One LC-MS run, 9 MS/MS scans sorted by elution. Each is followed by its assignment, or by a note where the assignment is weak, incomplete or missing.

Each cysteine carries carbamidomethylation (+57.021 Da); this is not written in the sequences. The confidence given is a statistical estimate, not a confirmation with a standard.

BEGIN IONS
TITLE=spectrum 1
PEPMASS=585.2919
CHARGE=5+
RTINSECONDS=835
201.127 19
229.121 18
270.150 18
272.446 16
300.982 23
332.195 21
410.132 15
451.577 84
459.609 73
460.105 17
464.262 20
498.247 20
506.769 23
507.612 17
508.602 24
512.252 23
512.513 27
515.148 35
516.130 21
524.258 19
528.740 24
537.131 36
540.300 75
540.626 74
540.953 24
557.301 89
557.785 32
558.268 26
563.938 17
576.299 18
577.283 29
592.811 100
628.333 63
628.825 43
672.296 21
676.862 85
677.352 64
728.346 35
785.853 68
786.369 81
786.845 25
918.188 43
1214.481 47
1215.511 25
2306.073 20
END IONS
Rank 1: VEKPGGQDKGSQEDDPAATQRPPSN[Deamidated]GGAK, favoured
Interpreted peaks: 201.127 (a2) | 229.121 (b2) | 332.195 (y4) | 451.577 (y14^3) | 498.247 (y10-17^2) | 506.769 (y10^2) | 557.301 (y11^2) | 592.811 (y12^2) | 628.333 (y13^2) | 676.862 (y14^2) | 728.346 (y8) | 785.853 (b15^2)

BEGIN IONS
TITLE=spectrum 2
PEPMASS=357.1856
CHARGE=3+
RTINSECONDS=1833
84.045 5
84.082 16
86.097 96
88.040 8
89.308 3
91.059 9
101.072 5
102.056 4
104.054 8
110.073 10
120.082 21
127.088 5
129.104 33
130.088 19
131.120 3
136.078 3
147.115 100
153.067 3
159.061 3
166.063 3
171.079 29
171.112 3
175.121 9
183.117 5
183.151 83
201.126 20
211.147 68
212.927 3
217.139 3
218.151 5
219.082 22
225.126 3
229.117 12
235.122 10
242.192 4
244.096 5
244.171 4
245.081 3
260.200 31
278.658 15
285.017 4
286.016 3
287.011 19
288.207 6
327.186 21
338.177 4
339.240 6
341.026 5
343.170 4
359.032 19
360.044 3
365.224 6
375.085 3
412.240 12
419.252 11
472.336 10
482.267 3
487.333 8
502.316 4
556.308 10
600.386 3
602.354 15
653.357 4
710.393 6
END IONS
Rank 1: DMLGPHMLR, probable
Molecular formula: C45H76N14O12S2 | Intensity explained: 27% | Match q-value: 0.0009 | Species: Homo sapiens
Interpreted peaks: 86.097 (imm. L/I) | 88.040 (a1) | 104.054 (imm. M) | 110.073 (imm. H) | 175.121 (y1) | 219.082 (a2) | 278.658 (y4^2) | 288.207 (y2) | 327.186 (y5^2) | 412.240 (y7^2) | 419.252 (y3) | 556.308 (y4) | 653.357 (y5) | 710.393 (y6)

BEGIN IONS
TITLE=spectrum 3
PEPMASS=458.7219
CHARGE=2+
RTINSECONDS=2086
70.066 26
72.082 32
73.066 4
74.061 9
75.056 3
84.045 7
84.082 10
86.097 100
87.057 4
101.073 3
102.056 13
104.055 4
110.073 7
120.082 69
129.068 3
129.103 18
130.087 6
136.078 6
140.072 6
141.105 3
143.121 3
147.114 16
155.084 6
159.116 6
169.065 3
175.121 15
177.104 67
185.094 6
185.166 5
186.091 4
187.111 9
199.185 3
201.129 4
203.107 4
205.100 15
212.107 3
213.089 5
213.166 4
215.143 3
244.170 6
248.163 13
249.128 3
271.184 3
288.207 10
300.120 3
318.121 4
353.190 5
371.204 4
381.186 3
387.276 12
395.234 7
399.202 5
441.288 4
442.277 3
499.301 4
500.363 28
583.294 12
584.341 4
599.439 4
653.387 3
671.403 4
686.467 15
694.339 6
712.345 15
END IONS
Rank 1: GFEGMFTK, favoured
Interpreted peaks: 74.061 (imm. T) | 84.045 (imm. E-18) | 84.082 (imm. K-17) | 102.056 (imm. E) | 104.055 (imm. M) | 120.082 (imm. F) | 129.103 (y1-18) | 130.087 (y1-17) | 147.114 (y1) | 177.104 (a2) | 205.100 (b2) | 248.163 (y2) | 395.234 (y3) | 583.294 (y5) | 694.339 (y6-18) | 712.345 (y6)

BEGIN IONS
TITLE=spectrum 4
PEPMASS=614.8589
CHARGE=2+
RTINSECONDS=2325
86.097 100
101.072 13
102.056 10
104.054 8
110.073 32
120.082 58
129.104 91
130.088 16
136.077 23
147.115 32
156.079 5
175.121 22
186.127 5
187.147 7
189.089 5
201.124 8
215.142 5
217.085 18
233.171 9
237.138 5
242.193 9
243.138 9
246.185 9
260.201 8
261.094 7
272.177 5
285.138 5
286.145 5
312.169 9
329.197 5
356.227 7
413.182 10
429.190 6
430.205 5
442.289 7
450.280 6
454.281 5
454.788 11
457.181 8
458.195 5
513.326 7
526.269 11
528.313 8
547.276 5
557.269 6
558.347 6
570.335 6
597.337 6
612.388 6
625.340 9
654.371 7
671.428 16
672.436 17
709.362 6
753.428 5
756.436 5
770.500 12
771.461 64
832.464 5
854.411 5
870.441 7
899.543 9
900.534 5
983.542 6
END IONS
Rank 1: TDIKPEWLVK, secure
Molecular formula: C58H93N13O16 | Intensity explained: 48% | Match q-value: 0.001 | Species: Homo sapiens
Interpreted peaks: 86.097 (imm. L/I) | 102.056 (imm. E) | 129.104 (y1-18) | 130.088 (y1-17) | 147.115 (y1) | 189.089 (a2) | 217.085 (b2) | 246.185 (y2) | 450.280 (y7^2) | 526.269 (internal PEWL) | 528.313 (y4-17) | 625.340 (internal PEWLV) | 753.428 (y6-18) | 771.461 (y6) | 870.441 (b7) | 899.543 (y7) | 983.542 (b8)

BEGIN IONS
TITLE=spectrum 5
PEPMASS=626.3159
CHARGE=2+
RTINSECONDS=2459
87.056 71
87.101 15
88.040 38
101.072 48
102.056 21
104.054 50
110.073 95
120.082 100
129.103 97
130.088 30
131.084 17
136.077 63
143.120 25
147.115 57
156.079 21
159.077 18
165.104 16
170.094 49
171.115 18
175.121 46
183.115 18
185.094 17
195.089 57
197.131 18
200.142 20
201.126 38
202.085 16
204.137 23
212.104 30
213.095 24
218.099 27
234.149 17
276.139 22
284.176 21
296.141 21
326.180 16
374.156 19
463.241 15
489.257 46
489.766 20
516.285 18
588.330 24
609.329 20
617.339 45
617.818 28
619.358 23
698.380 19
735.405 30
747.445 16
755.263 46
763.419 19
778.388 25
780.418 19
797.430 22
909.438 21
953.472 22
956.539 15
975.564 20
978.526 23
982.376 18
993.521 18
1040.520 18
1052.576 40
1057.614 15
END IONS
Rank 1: NPSSMFDVQVK, favoured
Interpreted peaks: 87.056 (a1) | 88.040 (imm. D) | 101.072 (imm. Q) | 104.054 (imm. M) | 120.082 (imm. F) | 129.103 (y1-18) | 130.088 (y1-17) | 147.115 (y1) | 212.104 (b2) | 588.330 (y5) | 735.405 (y6) | 953.472 (y8) | 1040.520 (y9)

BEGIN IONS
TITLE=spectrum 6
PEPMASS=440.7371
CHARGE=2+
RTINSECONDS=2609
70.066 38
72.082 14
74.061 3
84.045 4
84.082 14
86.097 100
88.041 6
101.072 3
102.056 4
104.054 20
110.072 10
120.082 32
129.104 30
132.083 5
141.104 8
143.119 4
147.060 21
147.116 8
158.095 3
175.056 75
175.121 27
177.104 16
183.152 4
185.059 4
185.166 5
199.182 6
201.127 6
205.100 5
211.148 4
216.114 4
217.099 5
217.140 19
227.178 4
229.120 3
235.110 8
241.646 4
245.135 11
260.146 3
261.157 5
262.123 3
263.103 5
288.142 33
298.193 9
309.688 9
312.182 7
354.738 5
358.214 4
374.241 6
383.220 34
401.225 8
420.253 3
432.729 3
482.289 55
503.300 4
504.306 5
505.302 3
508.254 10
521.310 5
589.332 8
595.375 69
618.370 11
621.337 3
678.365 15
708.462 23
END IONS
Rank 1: FDPFLGGK, favoured
Interpreted peaks: 70.066 (imm. P) | 84.082 (imm. K-17) | 86.097 (imm. L/I) | 88.041 (imm. D) | 120.082 (imm. F) | 129.104 (y1-18) | 147.116 (y1) | 235.110 (a2) | 261.157 (y3) | 263.103 (b2) | 309.688 (y6^2) | 358.214 (internal PFL) | 374.241 (y4) | 521.310 (y5) | 618.370 (y6)

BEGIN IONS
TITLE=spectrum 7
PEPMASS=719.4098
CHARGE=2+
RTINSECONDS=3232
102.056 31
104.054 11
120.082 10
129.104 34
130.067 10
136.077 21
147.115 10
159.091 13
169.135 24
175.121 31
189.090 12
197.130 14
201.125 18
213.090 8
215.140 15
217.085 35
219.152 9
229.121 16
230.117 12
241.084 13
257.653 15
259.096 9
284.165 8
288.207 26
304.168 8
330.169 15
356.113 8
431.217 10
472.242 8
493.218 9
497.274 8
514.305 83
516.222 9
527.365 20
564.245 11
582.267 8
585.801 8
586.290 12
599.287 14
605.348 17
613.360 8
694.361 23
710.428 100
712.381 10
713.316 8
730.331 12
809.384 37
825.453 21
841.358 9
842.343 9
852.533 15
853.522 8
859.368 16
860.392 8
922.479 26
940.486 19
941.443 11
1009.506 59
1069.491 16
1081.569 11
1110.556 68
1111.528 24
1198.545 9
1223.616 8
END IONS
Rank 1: DLKDNPLDPVLAK, favoured
Interpreted peaks: 129.104 (y1-18) | 147.115 (y1) | 201.125 (a2) | 229.121 (b2) | 472.242 (b4) | 527.365 (y5) | 586.290 (b5) | 605.348 (y11^2) | 852.533 (y8) | 1081.569 (y10)

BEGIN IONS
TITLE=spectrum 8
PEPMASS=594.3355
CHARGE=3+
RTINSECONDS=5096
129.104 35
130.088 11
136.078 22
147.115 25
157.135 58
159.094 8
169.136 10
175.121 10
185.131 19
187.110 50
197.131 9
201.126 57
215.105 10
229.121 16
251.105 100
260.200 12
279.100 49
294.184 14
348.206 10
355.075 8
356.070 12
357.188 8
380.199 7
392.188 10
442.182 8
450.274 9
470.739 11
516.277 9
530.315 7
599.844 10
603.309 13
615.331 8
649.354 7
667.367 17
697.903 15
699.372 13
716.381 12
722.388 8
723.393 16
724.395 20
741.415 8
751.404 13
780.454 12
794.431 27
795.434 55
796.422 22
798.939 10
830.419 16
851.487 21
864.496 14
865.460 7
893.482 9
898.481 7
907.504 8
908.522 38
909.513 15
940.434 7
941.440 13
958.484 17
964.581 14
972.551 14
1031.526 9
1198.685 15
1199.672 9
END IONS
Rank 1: AIDSPVSFLALHNQIR, secure
Molecular formula: C80H129N23O23 | Intensity explained: 24% | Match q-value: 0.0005 | Species: Homo sapiens
Interpreted peaks: 157.135 (a2) | 175.121 (y1) | 185.131 (b2) | 530.315 (y4) | 599.844 (y10^2) | 667.367 (y5) | 697.903 (y12^2) | 741.415 (y13^2) | 780.454 (y6) | 795.434 (b15-17^2) | 798.939 (y14^2) | 851.487 (y7) | 964.581 (y8) | 1198.685 (y10)

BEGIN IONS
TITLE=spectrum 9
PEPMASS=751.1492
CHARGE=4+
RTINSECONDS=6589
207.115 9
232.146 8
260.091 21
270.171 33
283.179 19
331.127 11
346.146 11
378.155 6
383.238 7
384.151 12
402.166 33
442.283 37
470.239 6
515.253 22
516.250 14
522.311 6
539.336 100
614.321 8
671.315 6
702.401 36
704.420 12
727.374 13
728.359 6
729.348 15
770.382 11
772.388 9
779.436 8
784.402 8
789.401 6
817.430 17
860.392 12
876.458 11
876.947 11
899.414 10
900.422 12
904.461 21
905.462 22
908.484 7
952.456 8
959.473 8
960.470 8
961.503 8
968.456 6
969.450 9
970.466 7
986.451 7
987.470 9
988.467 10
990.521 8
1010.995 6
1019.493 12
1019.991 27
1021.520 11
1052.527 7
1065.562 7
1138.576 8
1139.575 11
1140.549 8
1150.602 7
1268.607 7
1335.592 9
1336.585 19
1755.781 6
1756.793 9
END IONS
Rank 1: KSISHYHETLGEALQGVELEFSGLDIK with an M+1 precursor, uncertain
Interpreted peaks: 779.436 (y7) | 908.484 (y8) | 1065.562 (y20-18^2) | 1150.602 (y10)

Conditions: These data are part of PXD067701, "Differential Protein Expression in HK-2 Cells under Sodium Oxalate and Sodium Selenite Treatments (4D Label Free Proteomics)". Taxon: Homo sapiens. Experimental condition: strain: HK-2; material: cells. The sample was digested using trypsin. MS instrument: Q Exactive | fragmentation: HCD.